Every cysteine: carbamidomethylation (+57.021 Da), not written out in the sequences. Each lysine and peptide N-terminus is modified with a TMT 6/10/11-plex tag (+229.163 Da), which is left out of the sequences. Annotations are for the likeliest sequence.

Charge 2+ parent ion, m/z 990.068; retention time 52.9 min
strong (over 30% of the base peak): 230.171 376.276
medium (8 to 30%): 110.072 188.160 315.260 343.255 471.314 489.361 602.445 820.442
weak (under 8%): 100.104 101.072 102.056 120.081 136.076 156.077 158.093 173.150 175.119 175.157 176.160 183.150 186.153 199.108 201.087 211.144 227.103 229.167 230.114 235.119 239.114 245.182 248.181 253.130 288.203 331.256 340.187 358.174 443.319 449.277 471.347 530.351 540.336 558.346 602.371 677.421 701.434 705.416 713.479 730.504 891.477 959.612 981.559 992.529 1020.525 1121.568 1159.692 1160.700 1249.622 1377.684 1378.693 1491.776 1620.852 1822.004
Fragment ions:
| m/z | ion |
|---|---|
| 101.07 | imm(Q) |
| 102.06 | imm(E) |
| 120.08 | imm(F) |
| 201.09 | internal-AE |
| 230.11 | internal-TQ |
| 230.17 | whole tag |
| 315.26 | a1 |
| 343.26 | b1 |
| 358.17 | internal-TQQ |
| 376.28 | y1 |
| 443.32 | a2 |
| 471.31 | b2 |
| 471.35 | y2-H2O |
| 489.36 | y2 |
| 530.35 | a3 |
| 540.34 | b3-H2O |
| 558.35 | b3 |
| 602.45 | y3 |
| 677.42 | a4 |
| 705.42 | b4 |
| 713.48 | y4-NH3 |
| 730.50 | y4 |
| 820.44 | b5 |
| 891.48 | b6 |
| 959.61 | y6 |
| 981.56 | prec-NH3(2+) |
| 992.53 | a7 |
| 1020.53 | b7 |
| 1121.57 | b8 |
| 1159.69 | y8 |
| 1160.70 | y8 13C |
| 1249.62 | b9 |
| 1377.68 | b10 |
ID: IQSFDAETQQLLK (99%)
Modifications: only the fixed ones
Calculated mass: 1978.1141 Da
Neutral mass: 1978.121 Da
Residues the ladder does not order: none

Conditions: Source organism: Mus musculus. Sample details: strain: C57BL/6 background; material: tibialis anterior muscle; health: mixed: healthy and Duchenne muscular dystrophy models; time: 80 weeks of age; multiplexed genotypes: wild type, mdx, mdx52 (3 mice each); fraction: IEF fraction 41. The digestion used trypsin. MS2 spectra: HCD, acquired on Q Exactive.